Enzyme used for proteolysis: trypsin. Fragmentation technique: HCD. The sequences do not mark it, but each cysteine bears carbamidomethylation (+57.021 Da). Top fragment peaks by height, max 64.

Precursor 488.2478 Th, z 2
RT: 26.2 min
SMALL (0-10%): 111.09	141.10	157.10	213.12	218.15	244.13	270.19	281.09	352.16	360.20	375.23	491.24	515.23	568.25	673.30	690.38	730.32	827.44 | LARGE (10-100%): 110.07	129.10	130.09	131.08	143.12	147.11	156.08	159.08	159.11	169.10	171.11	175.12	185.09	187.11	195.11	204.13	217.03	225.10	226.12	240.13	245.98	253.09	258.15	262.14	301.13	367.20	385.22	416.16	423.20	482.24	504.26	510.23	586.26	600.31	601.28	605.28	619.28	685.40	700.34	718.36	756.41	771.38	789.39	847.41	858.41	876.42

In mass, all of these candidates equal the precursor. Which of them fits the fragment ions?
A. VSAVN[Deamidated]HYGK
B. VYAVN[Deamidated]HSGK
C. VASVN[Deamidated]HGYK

Option A: VSAVN[Deamidated]HYGK. Matched b and y ions per candidate: 10 for A, 3 for B and 8 for C.

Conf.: 99%
Assignments:
mz,ion
110.07,immonium H
129.10,y1-H2O
130.09,y1-NH3
131.08,int. SA-CO
143.12,int. AV-CO
147.11,y1
159.08,int. SA
159.11,a2
169.10,b2-H2O
171.11,int. AV
187.11,b2
204.13,y2
225.10,int. N[Deamidated]H-CO
240.13,b3-H2O
253.09,int. N[Deamidated]H
258.15,b3
301.13,int. HY
352.16,int. VN[Deamidated]H
367.20,y3
416.16,int. N[Deamidated]HY
423.20,int. AVN[Deamidated]H
504.26,y4
515.23,int. VN[Deamidated]HY
619.28,y5
718.36,y6
789.39,y7
858.41,y8-H2O
876.42,y8